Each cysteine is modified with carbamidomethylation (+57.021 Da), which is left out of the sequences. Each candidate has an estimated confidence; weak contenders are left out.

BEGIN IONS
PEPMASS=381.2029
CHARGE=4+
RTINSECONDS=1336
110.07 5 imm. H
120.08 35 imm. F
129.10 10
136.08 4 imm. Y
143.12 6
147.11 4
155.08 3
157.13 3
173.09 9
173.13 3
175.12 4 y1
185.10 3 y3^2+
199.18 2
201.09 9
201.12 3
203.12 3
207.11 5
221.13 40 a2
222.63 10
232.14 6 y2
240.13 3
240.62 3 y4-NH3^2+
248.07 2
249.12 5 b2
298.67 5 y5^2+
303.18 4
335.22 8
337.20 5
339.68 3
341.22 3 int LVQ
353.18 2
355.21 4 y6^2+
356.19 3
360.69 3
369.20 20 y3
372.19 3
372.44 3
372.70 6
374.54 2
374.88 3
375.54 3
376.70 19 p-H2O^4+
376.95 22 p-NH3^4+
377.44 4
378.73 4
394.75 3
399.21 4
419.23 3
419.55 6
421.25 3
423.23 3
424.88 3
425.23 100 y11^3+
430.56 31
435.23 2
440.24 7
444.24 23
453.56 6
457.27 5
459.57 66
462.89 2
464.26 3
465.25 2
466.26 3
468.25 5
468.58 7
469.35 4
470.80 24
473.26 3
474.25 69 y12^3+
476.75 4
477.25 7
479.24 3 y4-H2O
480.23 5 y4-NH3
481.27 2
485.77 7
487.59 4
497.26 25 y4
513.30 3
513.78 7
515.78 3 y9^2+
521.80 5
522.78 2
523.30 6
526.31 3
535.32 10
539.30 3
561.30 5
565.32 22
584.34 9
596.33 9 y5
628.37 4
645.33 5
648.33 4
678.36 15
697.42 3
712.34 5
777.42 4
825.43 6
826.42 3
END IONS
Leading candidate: TFSRASYLVQHGR
P(correct): 0.99
Other possibilities: none found
Modifications: none; Molecular formula: C67H104N22O19; Calculated mass: 1520.7848 Da; Mass error: -1.5 ppm; Bonds covered: 9 of 12; Order not fixed by the main ion series: S3-R4, A5-Y7

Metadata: Recorded for this sample: run type: standard. Method used for fragmentation: HCD. Origin: chemical peptide synthesis.